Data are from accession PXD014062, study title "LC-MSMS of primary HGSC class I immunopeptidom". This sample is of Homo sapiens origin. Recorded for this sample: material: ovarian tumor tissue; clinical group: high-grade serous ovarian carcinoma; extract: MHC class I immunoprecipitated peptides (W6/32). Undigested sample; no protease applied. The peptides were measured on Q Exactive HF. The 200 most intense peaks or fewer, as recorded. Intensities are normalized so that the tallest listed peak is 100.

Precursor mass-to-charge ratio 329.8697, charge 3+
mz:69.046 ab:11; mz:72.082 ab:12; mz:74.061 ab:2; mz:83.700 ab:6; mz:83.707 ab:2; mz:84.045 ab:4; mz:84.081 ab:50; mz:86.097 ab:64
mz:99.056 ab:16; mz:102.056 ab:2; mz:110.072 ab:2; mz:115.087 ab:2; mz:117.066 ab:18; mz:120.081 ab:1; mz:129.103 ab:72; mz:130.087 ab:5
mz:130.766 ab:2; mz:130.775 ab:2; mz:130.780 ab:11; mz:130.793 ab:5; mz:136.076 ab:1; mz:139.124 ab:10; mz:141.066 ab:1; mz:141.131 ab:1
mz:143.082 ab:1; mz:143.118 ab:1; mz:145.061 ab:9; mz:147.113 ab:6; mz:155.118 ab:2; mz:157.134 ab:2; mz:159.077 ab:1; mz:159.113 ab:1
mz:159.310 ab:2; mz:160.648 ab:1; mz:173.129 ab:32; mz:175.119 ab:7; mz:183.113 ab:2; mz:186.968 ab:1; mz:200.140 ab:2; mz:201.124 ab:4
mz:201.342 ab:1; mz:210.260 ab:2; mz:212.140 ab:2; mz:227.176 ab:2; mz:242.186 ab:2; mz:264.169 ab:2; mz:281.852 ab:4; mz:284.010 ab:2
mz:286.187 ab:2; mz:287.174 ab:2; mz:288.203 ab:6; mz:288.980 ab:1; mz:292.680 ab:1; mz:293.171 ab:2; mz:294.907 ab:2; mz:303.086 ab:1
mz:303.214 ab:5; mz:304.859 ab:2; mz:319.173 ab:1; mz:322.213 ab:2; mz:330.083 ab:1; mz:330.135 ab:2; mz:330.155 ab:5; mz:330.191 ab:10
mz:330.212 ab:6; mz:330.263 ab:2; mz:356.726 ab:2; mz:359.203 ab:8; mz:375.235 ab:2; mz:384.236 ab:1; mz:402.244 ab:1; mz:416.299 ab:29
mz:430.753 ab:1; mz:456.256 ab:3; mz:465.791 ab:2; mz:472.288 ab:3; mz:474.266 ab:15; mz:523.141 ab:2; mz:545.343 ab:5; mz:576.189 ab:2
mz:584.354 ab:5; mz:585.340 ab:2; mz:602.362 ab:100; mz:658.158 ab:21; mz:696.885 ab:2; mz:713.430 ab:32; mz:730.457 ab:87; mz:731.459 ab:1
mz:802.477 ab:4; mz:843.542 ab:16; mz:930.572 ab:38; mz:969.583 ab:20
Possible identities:
* GSIKGEIRK	0.65
* GSIKGELRK	0.35
The I/L forms fit the peaks equally well.
Measured neutral mass: 986.587 Da
Interpreted peaks (first sequence): 147.113 -> y1, 74.061 -> y1++, 303.214 -> y2, 416.299 -> y3, 545.343 -> y4, 602.362 -> y5, 730.457 -> y6, 843.542 -> y7, 281.852 -> y7+++, 930.572 -> y8, 465.791 -> y8++, 145.061 -> b2, 129.103 -> y1-H2O, 130.087 -> y1-NH3, 286.187 -> y2-NH3, 200.140 -> y3-NH3++, 264.169 -> y4-H2O++, 584.354 -> y5-H2O, 585.340 -> y5-NH3, 292.680 -> y5-H2O++, 293.171 -> y5-NH3++, 713.430 -> y6-NH3, 356.726 -> y6-H2O++, 117.066 -> a2, 173.129 -> internal SI-CO, 183.113 -> internal SI-H2O, 201.124 -> internal SI, 242.186 -> internal IK, 456.256 -> internal GEIR, 84.045 -> Imm-E-H2O, 84.081 -> Imm-K-NH3, 86.097 -> Imm-L/I, 102.056 -> Imm-E, 731.459 -> y6 13C